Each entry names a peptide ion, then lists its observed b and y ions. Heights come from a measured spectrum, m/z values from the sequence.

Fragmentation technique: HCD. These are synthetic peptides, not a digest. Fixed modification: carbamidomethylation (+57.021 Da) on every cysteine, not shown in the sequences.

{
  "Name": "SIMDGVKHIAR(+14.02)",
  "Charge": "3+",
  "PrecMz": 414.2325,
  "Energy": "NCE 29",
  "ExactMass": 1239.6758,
  "peaks": {"189.1346": [16, "y1"],"201.1234": [19, "b2"],"255.6610": [8, "y4^2"],"260.1717": [9, "y2"],"319.7085": [11, "y5^2"],"369.2427": [2, "y6^2"],"373.2558": [19, "y3"],"397.7534": [38, "y7^2"],"455.2669": [32, "y8^2"],"510.3147": [54, "y4"],"520.7871": [100, "y9^2"],"577.3292": [4, "y10^2"],"638.4097": [31, "y5"],"794.4995": [7, "y7"],"909.5265": [7, "y8"]}
}

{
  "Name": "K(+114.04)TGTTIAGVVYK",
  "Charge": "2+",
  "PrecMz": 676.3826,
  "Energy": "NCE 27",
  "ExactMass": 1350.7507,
  "peaks": {"147.1128": [12, "y1"],"310.1761": [34, "y2"],"344.1928": [32, "b2"],"401.2143": [7, "b3"],"409.2445": [25, "y3"],"422.7298": [2, "b8^2"],"472.2640": [4, "b9^2"],"502.2620": [10, "b4"],"508.3130": [4, "y4"],"521.7982": [2, "b10^2"],"565.3344": [16, "y5"],"603.3097": [5, "b5"],"636.3715": [26, "y6"],"716.3937": [9, "b6"],"749.4556": [13, "y7"],"787.4308": [7, "b7"],"844.4523": [8, "b8"],"850.5033": [25, "y8"],"943.5207": [17, "b9"],"951.5510": [14, "y9"],"1008.5724": [100, "y10"],"1042.5891": [17, "b10"],"1109.6201": [34, "y11"],"1205.6525": [5, "b11"]}
}

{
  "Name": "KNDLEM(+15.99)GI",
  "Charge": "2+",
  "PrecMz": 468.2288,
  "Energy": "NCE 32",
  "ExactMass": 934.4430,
  "peaks": {"132.1019": [100, "y1"],"189.1234": [89, "y2"],"243.1452": [8, "b2"],"300.6530": [9, "b5^2"],"336.1588": [34, "y3"],"358.1721": [17, "b3"],"374.1707": [15, "b6^2"],"471.2562": [28, "b4"],"600.2988": [62, "b5"],"747.3342": [19, "b6"],"804.3557": [32, "b7"]}
}

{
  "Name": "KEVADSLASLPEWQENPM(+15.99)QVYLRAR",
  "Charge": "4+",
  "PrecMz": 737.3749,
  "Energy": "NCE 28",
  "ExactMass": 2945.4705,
  "peaks": {"175.1190": [4, "y1"],"357.2133": [2, "b3"],"372.2003": [2, "b7^2"],"407.7189": [4, "b8^2"],"428.2504": [2, "b4"],"451.2349": [4, "b9^2"],"543.2773": [3, "b5"],"569.6192": [3, "y13^3"],"575.3135": [5, "y9^2"],"630.3093": [11, "b6"],"632.3350": [8, "y10^2"],"644.9844": [56, "y15^3"],"682.6790": [4, "y16^3"],"696.8563": [14, "y11^2"],"743.3934": [13, "b7"],"760.8856": [15, "y12^2"],"814.4305": [9, "b8"],"853.9252": [28, "y13^2"],"901.4625": [21, "b9"],"918.4465": [10, "y14^2"],"966.9729": [100, "y15^2"],"1014.5466": [14, "b10"],"1023.5149": [3, "y16^2"],"1067.0309": [4, "y17^2"],"1102.5494": [3, "y18^2"],"1240.6420": [2, "b12"]}
}

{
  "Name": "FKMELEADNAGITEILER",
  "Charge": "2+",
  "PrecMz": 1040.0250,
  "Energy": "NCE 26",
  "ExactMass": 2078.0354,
  "peaks": {"175.1190": [47, "y1"],"276.1707": [63, "b2"],"304.1616": [26, "y2"],"407.2112": [26, "b3"],"417.2456": [47, "y3"],"530.3297": [16, "y4"],"536.2537": [32, "b4"],"649.3378": [58, "b5"],"651.3384": [11, "y12^2"],"760.4199": [74, "y6"],"778.3804": [63, "b6"],"849.4175": [42, "b7"],"873.5040": [11, "y7"],"902.4433": [11, "y16^2"],"930.5255": [95, "y8"],"964.4445": [68, "b8"],"966.4908": [32, "y17^2"],"1001.5626": [58, "y9"],"1078.4874": [16, "b9"],"1115.6055": [79, "y10"],"1149.5245": [42, "b10"],"1206.5459": [11, "b11"],"1230.6324": [68, "y11"],"1301.6696": [100, "y12"],"1319.6300": [16, "b12"],"1430.7122": [74, "y13"],"1543.7963": [32, "y14"],"1672.8389": [11, "y15"],"1803.8793": [16, "y16"]}
}

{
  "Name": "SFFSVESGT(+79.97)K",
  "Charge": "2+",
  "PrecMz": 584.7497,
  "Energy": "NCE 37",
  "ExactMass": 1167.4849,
  "peaks": {"147.1128": [69, "y1"],"235.1077": [100, "b2"],"472.1803": [29, "y4"],"700.2913": [27, "y6"],"787.3234": [34, "y7"],"934.3918": [37, "y8"]}
}

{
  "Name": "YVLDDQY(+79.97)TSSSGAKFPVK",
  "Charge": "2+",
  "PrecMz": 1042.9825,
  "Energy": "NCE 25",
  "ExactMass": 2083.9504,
  "peaks": {"147.1128": [4, "y1"],"263.1390": [20, "b2"],"343.2340": [46, "y3"],"490.3024": [26, "y4"],"606.2770": [17, "b5"],"618.3973": [7, "y5"],"734.3356": [9, "b6"],"740.3476": [7, "y13^2"],"746.4559": [8, "y7"],"797.8611": [31, "y14^2"],"833.4880": [9, "y8"],"855.3746": [36, "y15^2"],"911.9166": [100, "y16^2"],"961.4508": [11, "y17^2"],"969.9297": [19, "b17^2"],"977.3652": [17, "b7"],"1007.5520": [13, "y10"],"1108.5997": [33, "y11"],"1165.4449": [7, "b9"],"1351.6294": [16, "y12"],"1479.6880": [9, "y13"],"1742.7310": [12, "b15"]}
}

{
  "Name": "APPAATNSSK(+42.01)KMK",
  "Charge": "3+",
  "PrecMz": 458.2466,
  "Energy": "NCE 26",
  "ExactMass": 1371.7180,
  "peaks": {"147.1128": [2, "y1"],"169.0972": [16, "b2"],"278.1533": [2, "y2"],"518.7764": [5, "y9^2"],"554.2950": [6, "y10^2"],"602.8214": [100, "y11^2"],"651.3477": [5, "y12^2"],"663.3858": [2, "y5"],"750.4178": [2, "y6"],"864.4608": [3, "y7"],"965.5084": [3, "y8"],"1036.5455": [4, "y9"],"1107.5826": [2, "y10"]}
}

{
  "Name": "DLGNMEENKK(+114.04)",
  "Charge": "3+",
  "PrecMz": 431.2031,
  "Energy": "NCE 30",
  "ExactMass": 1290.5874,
  "peaks": {"229.1183": [51, "b2"],"261.1557": [6, "y1"],"286.1397": [11, "b3"],"389.2507": [31, "y2"],"400.1827": [17, "b4"],"446.7133": [21, "y6^2"],"503.2936": [61, "y3"],"503.7347": [19, "y7^2"],"531.2231": [11, "b5"],"532.2455": [13, "y8^2"],"632.3362": [93, "y4"],"761.3788": [100, "y5"],"892.4193": [38, "y6"]}
}

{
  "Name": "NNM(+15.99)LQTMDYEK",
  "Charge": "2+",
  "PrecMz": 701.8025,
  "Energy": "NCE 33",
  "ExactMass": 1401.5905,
  "peaks": {"147.1128": [53, "y1"],"229.0931": [59, "b2"],"276.1554": [32, "y2"],"376.1285": [86, "b3"],"439.2187": [56, "y3"],"489.2126": [10, "b4"],"554.2457": [45, "y4"],"685.2861": [39, "y5"],"786.3339": [100, "y6"],"914.3924": [54, "y7"],"964.3863": [4, "b8"],"1027.4764": [73, "y8"],"1174.5118": [15, "y9"]}
}

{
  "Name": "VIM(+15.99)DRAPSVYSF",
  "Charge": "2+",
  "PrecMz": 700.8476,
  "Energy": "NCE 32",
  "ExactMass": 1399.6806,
  "peaks": {"166.0863": [44, "y1"],"213.1598": [11, "b2"],"253.1183": [70, "y2"],"351.6838": [1, "b6^2"],"360.1952": [3, "b3"],"416.1816": [7, "y3"],"443.7262": [13, "b8^2"],"493.2604": [5, "b9^2"],"574.7921": [2, "b10^2"],"618.3081": [2, "b11^2"],"631.3232": [9, "b5"],"699.3348": [3, "y6"],"702.3604": [15, "b6"],"799.4131": [2, "b7"],"886.4451": [36, "b8"],"926.4730": [3, "y8"],"985.5135": [100, "b9"],"1041.5000": [7, "y9"],"1148.5769": [37, "b10"],"1188.5354": [12, "y10"],"1235.6089": [4, "b11"]}
}

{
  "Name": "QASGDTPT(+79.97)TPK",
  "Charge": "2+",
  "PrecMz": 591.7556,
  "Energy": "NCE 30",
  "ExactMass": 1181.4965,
  "peaks": {"147.1128": [28, "y1"],"200.1030": [53, "b2"],"244.1656": [100, "y2"],"287.1350": [14, "b3"],"345.2133": [31, "y3"],"623.2800": [26, "y5"],"724.3277": [40, "y6"],"896.3761": [16, "y8"],"983.4081": [48, "y9"]}
}

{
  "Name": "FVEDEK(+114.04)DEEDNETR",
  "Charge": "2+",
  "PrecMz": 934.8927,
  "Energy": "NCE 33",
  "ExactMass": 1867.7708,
  "peaks": {"175.1190": [11, "y1"],"247.1441": [42, "b2"],"276.1666": [24, "y2"],"376.1867": [4, "b3"],"405.2092": [8, "y3"],"491.2137": [6, "b4"],"519.2521": [34, "y4"],"625.2682": [9, "y9^2"],"634.2791": [29, "y5"],"689.7895": [4, "y10^2"],"747.3030": [6, "y11^2"],"763.3217": [29, "y6"],"811.8243": [7, "y12^2"],"892.3643": [41, "y7"],"1007.3912": [100, "y8"],"1249.5291": [41, "y9"],"1378.5717": [18, "y10"],"1493.5986": [23, "y11"],"1622.6412": [15, "y12"]}
}

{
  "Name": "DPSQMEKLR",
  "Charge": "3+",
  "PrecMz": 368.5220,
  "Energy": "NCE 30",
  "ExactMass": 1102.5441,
  "peaks": {"175.1190": [66, "y1"],"208.6526": [6, "y3^2"],"213.0870": [10, "b2"],"273.1739": [9, "y4^2"],"288.2030": [59, "y2"],"338.6942": [17, "y5^2"],"402.7234": [9, "y6^2"],"416.2980": [54, "y3"],"446.2395": [82, "y7^2"],"494.7658": [16, "y8^2"],"545.3406": [58, "y4"],"676.3810": [100, "y5"],"804.4396": [9, "y6"],"891.4717": [16, "y7"]}
}